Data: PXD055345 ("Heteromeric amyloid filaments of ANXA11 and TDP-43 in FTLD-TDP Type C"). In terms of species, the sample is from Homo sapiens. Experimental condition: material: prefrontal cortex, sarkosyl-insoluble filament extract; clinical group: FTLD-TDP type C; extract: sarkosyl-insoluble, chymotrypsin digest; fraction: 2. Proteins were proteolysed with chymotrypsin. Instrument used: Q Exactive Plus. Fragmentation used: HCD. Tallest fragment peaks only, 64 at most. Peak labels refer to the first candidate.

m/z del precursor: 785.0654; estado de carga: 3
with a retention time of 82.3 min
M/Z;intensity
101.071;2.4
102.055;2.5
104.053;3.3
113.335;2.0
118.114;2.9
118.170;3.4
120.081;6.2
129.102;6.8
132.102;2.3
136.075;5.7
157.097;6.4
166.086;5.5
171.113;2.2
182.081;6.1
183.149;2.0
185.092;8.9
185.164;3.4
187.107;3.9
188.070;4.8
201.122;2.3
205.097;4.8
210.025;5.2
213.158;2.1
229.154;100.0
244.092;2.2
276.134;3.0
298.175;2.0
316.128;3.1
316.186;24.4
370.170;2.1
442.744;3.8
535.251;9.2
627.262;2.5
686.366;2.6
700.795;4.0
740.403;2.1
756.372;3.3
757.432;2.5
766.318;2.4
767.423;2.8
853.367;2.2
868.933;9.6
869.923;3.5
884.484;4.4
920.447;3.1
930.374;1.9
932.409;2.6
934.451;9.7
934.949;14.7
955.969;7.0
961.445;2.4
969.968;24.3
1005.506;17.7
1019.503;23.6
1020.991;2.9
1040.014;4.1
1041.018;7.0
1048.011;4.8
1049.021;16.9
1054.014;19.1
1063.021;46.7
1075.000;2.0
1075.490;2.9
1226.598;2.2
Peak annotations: 101.071 is immonium Q | 102.055 is immonium E | 104.053 is immonium M | 129.102 is a2 | 132.102 is y1 | 157.097 is b2 | 171.113 is int LG | 185.092 is int SP | 187.107 is int VS | 229.154 is y2 | 298.175 is y3-H2O | 316.186 is y3 | 740.403 is b7 | 756.372 is b13^2 | 868.933 is b16^2 | 934.451 is b17^2 | 934.949 is b17^2 isotope | 969.968 is b18^2 | 1019.503 is b19^2 | 1020.991 is y19^2 | 1054.014 is b20-H2O^2 | 1063.021 is b20^2 | 1226.598 is b11
Shortlist:
#1 GVRLGQEEVEEERGPAMAVSPL (near certain)
Modified residues: none
Chemical formula: C99H165N29O35S
Share of listed intensity explained: 64%
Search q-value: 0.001
Species: Homo sapiens